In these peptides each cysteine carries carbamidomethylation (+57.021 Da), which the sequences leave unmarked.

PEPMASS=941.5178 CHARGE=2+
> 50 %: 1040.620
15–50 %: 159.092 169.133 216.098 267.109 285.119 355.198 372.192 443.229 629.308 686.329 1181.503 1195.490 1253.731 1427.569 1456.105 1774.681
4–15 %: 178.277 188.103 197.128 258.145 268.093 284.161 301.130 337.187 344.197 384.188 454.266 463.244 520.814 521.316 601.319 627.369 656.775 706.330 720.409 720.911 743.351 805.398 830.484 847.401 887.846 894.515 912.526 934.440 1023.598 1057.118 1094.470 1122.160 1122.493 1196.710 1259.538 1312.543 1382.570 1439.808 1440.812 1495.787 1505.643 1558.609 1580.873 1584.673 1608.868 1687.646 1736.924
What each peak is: 830.484 is y7, 1040.620 is y9, 520.814 is y9^2+, 1196.710 is y11, 1253.731 is y12, 627.369 is y12^2+, 1439.808 is y13, 720.409 is y13^2+, 372.192 is b3, 443.229 is b4, 629.308 is b5, 686.329 is b6, 743.351 is b7, 258.145 is y2-NH3, 1023.598 is y9-NH3, 344.197 is a3, 169.133 is internal-VP-CO, 197.128 is internal-VP, 301.130 is internal-WGG, 159.092 is imm(W), 521.316 is y9^2+ iso1, 720.911 is y13^2+ iso1, 1440.812 is y13 iso1
Proposed sequence: (pyro)-QFLAWGGVPLGRTQLQK [high]
Formula: C88H136N24O22; Theoretical neutral mass: 1881.0261 Da; Mass error: -2.7 ppm; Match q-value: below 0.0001; Protein match: Centrosomal protein of 192 kDa (CEP192, Q8TEP8); Organism: Homo sapiens; Residues whose order the peaks leave open: Q1-L3, P9-L10, G11-K17
Likely co-fragmented peptide: NTSVPVSAVFMDKPEEFISEMDMSCEVNECRK [z=4] - 216.098 is b2, 463.244 is y3, 706.330 is y5, 805.398 is y6, 934.440 is y7, 1094.470 is y8, 1181.503 is y9, 1312.543 is y10, 1427.569 is y11, 1558.609 is y12, 1687.646 is y13, 1774.681 is y14

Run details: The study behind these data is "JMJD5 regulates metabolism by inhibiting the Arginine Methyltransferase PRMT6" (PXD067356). Organisms in this study: Homo sapiens and Mus musculus. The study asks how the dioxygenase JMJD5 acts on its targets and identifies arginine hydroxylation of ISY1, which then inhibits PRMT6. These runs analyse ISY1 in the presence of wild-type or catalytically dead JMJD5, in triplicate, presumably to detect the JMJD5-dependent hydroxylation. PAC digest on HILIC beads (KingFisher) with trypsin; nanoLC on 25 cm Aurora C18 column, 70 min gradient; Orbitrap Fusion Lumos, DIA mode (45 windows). Experimental condition: genotype: JMJD5 catalytically dead mutant. Digestion enzyme: trypsin. Recorded with HCD fragmentation (instrument: Orbitrap Fusion Lumos).